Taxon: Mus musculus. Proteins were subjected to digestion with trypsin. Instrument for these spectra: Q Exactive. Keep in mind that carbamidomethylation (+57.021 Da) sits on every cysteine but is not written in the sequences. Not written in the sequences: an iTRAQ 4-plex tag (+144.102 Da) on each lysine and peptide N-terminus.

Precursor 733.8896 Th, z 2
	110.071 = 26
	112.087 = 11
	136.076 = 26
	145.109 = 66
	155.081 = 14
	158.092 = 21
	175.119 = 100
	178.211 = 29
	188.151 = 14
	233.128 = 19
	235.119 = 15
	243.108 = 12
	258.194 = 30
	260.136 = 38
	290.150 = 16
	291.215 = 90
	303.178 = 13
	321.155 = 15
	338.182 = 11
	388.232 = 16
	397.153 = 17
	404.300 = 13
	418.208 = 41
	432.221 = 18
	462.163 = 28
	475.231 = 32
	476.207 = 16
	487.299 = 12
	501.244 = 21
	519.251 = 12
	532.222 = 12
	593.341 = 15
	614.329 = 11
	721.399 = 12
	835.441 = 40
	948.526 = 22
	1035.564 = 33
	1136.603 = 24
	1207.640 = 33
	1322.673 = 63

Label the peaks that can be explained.
175.119: y1+
338.182: y2+
593.341: y5+
721.399: y6+
835.441: y7+
948.526: y8+
1035.564: y9+
1136.603: y10+
1207.640: y11+
260.136: b1+
432.221: b3+
519.251: b4+
158.092: y1-NH3+
321.155: y2-NH3+
501.244: b4-H2O+
614.329: b5-H2O+
303.178: a2+
243.108: internal NQ
112.087: Imm-R-NH3
136.076: Imm-Y
145.109: cleaved tag

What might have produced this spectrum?
DATSLNQAALYR (prob. 99%)

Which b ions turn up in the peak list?
b1, b3 and b4.

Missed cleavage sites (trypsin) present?
Missed cleavages: none.

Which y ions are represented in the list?
y1, y2, y5, y6, y7, y8, y9, y10 and y11.

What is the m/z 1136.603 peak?
The peak at m/z 1136.603 is assigned to y10+, which represents the last 10 residues (TSLNQAALYR), charge 1+.